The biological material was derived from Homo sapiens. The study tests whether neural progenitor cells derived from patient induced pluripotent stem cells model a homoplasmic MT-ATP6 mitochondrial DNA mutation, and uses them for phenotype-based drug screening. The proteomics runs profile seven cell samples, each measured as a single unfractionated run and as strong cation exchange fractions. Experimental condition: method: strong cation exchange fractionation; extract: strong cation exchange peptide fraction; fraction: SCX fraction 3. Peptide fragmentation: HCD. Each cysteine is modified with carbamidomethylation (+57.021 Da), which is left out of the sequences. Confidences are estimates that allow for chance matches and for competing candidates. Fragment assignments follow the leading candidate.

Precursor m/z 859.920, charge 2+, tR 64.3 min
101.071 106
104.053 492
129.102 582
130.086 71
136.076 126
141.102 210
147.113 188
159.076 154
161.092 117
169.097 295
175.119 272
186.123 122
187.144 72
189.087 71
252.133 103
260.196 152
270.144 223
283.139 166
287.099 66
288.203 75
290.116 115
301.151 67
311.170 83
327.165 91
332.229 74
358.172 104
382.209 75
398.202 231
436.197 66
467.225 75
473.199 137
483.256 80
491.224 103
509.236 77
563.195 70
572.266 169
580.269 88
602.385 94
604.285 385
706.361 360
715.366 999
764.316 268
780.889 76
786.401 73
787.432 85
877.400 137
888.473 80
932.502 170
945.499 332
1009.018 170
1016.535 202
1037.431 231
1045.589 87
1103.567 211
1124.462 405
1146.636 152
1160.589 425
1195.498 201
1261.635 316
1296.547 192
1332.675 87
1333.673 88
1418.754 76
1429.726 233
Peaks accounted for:
101.071,immonium Q
104.053,immonium M
159.076,b2
175.119,y1
252.133,internal PAT-H2O
270.144,internal PAT
288.203,y2
290.116,b3
327.165,internal PATG
706.361,y14-H2O^2+
715.366,y14^2+
780.889,y15^2+
787.432,y6
888.473,y7
945.499,y8
1016.535,y9
1103.567,y10
1160.589,y11
1261.635,y12
1332.675,y13
1333.673,y13 M+1
1429.726,y14
Best match: TGMPATGSAGTQEELLR - 0.99
Molecular formula: C70H119N21O27S
Monoisotopic mass: 1717.8305 Da
Bonds covered: 12 of 16
From protein: [F-actin]-monooxygenase MICAL1 (MICAL1, Q8TDZ2)
Protein positions: 500-516
Organism: Homo sapiens
Observed mass: 1717.825 Da
Apparently also in the isolation window: DGKGDVTITNDGATILK, 2+, precursor 859.45. Ions: y1 147.113, y2 260.196, b3 301.151, b4 358.172, b5 473.199, b6 572.266, y6 602.385, b8 786.401, y9 932.502, y10 1045.589, y11 1146.636